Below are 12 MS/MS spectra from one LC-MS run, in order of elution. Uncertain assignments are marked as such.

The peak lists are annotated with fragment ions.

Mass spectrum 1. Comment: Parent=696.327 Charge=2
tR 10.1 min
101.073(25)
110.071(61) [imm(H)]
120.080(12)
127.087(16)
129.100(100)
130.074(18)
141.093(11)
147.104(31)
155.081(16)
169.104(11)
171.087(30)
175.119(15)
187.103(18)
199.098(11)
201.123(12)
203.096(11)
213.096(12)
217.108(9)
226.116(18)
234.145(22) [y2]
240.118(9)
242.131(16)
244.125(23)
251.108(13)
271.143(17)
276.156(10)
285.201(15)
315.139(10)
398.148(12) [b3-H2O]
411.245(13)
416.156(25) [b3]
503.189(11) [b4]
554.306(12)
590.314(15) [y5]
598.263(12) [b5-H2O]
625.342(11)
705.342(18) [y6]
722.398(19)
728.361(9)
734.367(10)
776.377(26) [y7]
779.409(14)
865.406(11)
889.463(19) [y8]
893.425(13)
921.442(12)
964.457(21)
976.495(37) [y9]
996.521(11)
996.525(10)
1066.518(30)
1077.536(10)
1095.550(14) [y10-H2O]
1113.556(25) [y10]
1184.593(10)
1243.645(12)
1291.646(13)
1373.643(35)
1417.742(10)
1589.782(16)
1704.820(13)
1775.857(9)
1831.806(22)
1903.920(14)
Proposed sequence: DYHSLAN(+0.98)NLESK
Reliability: 0.95

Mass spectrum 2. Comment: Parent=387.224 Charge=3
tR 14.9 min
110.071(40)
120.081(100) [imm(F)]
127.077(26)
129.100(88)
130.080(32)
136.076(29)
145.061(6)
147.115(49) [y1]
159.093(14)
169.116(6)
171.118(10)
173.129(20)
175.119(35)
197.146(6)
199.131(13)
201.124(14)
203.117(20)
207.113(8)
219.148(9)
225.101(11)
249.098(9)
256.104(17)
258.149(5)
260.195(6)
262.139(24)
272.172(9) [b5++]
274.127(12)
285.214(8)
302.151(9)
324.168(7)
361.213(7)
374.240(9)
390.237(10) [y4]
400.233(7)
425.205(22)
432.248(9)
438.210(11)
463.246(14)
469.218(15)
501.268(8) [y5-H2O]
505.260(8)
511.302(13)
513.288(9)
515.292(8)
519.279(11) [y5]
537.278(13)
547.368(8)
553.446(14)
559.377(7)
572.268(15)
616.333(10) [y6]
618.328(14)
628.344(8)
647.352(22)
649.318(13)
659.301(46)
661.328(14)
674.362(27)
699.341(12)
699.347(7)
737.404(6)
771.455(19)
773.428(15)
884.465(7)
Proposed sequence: KIPFGPEGVSK at M+1
Reliability: 0.60
Next best: something else (prob. 0.40)

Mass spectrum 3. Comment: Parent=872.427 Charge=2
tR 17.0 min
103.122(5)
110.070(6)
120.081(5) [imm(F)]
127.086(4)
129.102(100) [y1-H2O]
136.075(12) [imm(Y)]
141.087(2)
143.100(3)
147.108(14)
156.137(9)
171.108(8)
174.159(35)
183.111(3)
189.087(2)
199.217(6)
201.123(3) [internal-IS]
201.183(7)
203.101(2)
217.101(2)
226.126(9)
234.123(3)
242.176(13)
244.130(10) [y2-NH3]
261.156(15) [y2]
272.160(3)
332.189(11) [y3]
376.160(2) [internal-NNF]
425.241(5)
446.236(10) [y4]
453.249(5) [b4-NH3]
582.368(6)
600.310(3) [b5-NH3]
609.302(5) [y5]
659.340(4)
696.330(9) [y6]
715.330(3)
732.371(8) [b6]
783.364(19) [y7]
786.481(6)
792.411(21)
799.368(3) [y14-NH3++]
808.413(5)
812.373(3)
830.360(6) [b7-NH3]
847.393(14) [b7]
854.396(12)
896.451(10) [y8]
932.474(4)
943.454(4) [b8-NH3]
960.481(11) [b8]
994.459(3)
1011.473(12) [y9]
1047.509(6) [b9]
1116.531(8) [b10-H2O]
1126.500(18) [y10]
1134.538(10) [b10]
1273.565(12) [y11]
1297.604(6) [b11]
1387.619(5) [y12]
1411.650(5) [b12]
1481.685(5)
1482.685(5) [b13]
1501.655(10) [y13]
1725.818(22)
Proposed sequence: KLNNFDDISSYNANK at M+1
Reliability: 0.99

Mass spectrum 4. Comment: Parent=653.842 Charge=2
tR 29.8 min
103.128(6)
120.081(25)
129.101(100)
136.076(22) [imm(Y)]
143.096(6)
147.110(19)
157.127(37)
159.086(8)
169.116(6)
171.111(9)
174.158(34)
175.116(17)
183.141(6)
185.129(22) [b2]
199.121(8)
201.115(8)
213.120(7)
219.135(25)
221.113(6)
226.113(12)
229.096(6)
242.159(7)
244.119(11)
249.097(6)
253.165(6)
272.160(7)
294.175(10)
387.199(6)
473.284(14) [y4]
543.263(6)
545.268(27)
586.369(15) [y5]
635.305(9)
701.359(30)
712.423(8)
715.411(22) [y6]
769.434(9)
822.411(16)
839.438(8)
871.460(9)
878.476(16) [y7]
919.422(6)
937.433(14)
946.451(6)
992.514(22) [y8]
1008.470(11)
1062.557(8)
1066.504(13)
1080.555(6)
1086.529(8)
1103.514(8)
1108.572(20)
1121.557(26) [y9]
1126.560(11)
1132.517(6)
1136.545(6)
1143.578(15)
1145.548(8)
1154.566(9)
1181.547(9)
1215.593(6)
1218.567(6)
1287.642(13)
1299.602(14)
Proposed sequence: AIENYEIALNR at M+1
Reliability: 0.99

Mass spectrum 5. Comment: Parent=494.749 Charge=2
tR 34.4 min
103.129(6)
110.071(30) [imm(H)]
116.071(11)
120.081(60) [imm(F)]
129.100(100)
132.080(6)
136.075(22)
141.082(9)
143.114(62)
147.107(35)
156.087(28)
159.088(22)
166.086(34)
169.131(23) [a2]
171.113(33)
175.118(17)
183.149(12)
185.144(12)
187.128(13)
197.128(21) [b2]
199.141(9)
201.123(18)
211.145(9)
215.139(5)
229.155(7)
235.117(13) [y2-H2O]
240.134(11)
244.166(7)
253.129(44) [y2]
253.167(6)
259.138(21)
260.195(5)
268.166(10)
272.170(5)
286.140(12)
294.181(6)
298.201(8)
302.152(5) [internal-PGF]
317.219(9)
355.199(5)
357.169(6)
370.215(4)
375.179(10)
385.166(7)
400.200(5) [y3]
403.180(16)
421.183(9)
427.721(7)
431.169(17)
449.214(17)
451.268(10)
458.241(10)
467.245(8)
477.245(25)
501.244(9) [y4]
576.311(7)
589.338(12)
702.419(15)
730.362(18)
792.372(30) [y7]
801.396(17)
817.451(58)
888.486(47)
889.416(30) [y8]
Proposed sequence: VPGFSTFPH
Reliability: 0.75
Next best: something else (prob. 0.25)

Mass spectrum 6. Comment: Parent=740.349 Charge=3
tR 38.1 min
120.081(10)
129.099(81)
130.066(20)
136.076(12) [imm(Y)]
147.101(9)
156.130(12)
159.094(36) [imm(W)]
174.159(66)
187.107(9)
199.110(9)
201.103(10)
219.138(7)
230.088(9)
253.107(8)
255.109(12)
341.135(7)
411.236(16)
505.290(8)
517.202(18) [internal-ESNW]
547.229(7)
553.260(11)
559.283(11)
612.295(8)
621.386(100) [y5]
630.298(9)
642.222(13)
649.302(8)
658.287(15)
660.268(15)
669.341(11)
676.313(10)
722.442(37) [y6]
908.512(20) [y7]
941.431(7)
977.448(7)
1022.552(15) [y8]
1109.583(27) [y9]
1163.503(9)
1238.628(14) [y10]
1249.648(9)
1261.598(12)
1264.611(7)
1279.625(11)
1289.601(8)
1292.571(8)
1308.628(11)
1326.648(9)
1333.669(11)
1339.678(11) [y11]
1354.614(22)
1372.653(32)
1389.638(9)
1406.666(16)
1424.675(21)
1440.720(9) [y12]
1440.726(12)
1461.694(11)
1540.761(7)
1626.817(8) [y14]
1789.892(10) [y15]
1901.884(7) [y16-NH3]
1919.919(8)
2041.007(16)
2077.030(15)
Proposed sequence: GN(+0.98)GAEYSVTTESNWTPIHVR
Reliability: 0.90

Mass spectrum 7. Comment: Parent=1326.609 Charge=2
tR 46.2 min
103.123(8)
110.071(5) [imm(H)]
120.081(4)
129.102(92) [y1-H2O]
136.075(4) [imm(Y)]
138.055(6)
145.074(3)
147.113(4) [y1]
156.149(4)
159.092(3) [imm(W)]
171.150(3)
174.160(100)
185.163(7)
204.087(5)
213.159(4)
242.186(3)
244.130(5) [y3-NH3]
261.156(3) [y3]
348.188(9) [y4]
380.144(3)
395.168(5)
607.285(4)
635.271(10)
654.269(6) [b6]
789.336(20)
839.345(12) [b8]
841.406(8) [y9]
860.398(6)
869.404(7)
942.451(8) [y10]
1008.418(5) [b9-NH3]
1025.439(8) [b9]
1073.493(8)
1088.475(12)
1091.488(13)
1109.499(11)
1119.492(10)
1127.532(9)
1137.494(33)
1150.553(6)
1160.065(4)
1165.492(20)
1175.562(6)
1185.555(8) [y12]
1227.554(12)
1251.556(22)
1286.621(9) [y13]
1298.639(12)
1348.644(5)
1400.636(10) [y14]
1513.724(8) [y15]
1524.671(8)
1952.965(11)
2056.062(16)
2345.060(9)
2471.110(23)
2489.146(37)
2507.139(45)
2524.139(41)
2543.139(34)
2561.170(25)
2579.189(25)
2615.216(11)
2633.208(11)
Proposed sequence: MAEHNANAWLINTGWTGSSYVSGGK at M+1
Reliability: 0.70
Next best: MAEHNANAWLIN(+0.98)TGWTGSSYVSGGK (prob. 0.15); something else (prob. 0.15)

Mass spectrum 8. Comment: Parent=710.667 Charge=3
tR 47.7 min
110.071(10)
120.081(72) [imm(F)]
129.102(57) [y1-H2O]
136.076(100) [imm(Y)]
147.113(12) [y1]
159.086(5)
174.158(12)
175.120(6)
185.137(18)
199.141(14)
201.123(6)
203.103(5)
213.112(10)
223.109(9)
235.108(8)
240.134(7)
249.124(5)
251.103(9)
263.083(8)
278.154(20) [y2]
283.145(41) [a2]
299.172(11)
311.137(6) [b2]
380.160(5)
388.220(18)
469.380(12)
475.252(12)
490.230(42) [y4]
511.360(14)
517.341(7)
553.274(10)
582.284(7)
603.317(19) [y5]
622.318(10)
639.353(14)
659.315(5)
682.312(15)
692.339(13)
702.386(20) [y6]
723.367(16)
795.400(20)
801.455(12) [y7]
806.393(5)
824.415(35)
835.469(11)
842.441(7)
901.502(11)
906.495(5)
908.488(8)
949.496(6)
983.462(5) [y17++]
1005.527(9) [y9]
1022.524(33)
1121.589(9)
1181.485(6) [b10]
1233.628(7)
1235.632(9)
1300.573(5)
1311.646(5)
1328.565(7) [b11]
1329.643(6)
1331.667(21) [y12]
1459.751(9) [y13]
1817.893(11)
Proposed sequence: YFDDEKPNDGFVVLPDMK at M+1
Reliability: 0.99

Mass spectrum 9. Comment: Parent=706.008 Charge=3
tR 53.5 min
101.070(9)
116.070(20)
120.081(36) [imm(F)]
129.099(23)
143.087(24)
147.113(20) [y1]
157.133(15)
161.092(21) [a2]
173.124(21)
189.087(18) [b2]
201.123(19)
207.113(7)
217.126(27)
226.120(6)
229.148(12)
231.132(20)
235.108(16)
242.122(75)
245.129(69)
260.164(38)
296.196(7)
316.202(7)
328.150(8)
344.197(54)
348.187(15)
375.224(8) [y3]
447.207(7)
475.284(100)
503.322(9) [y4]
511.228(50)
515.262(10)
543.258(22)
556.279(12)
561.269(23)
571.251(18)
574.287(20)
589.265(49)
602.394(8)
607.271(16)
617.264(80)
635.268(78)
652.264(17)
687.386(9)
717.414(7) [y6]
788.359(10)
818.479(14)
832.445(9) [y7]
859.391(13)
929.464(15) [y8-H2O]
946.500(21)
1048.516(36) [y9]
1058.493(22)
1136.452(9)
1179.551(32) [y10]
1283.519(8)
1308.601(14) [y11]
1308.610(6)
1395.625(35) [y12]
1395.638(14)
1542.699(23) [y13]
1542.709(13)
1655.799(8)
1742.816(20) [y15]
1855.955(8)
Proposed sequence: STAISLFSEMTDDDVKDIK at M+1
Reliability: 0.99

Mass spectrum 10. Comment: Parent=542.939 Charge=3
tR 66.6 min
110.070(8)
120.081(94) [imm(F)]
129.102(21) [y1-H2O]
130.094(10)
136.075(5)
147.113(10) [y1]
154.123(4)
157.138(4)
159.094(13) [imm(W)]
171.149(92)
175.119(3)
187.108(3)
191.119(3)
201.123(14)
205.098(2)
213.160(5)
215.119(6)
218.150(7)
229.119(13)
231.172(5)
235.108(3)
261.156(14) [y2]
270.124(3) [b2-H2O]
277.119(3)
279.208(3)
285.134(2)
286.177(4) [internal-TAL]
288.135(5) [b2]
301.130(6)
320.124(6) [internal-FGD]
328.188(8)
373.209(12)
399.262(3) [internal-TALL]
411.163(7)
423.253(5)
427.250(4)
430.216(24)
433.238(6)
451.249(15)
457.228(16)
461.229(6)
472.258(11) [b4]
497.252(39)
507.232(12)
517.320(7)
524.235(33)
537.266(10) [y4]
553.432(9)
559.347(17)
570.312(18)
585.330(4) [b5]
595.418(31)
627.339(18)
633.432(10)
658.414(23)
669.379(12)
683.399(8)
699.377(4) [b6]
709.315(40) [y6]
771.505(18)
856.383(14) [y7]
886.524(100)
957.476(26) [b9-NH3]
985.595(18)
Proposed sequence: WTALLNAFGDFENK at M+1
Reliability: 0.99

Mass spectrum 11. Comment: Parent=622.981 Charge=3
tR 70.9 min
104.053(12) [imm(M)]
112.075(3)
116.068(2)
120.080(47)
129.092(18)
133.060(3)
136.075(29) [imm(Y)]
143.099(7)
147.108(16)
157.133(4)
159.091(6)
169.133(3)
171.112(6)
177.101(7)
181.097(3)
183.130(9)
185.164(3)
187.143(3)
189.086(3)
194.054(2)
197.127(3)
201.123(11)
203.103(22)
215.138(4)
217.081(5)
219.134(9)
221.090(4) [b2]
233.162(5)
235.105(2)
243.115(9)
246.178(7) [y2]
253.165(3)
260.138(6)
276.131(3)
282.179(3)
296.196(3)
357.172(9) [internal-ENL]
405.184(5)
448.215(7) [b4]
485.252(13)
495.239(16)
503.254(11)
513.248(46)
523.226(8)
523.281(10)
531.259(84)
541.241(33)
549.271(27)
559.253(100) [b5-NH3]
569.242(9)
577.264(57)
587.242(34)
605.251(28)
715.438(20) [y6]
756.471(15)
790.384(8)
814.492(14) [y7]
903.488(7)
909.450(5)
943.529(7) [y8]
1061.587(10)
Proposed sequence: YGLNQMSEEVENLLVK at M+1
Reliability: 0.75
Next best: YGLNQ(+0.98)MSEEVENLLVK (prob. 0.05); something else (prob. 0.20)

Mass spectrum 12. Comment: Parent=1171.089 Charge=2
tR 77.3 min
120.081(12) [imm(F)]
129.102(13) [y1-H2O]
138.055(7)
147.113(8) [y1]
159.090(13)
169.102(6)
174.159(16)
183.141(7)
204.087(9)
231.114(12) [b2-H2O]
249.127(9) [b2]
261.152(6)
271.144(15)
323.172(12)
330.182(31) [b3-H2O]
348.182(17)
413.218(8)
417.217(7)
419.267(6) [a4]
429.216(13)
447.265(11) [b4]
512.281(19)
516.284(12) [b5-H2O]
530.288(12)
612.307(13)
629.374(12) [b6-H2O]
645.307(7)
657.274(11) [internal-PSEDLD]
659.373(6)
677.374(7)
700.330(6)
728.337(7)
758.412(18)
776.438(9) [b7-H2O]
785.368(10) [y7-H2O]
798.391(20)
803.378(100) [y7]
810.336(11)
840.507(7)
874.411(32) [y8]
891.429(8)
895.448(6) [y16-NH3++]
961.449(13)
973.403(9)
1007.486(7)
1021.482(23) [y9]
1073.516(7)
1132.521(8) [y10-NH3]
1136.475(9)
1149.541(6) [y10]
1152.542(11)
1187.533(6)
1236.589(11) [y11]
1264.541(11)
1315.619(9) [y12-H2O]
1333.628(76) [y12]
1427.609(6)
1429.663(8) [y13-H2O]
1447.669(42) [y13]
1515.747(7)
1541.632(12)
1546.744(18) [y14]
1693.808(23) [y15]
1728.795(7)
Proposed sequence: FTVVSIFVNPSQFAPSEDLDK at M+1
Reliability: 0.99

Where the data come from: The proteins were cleaved with trypsin.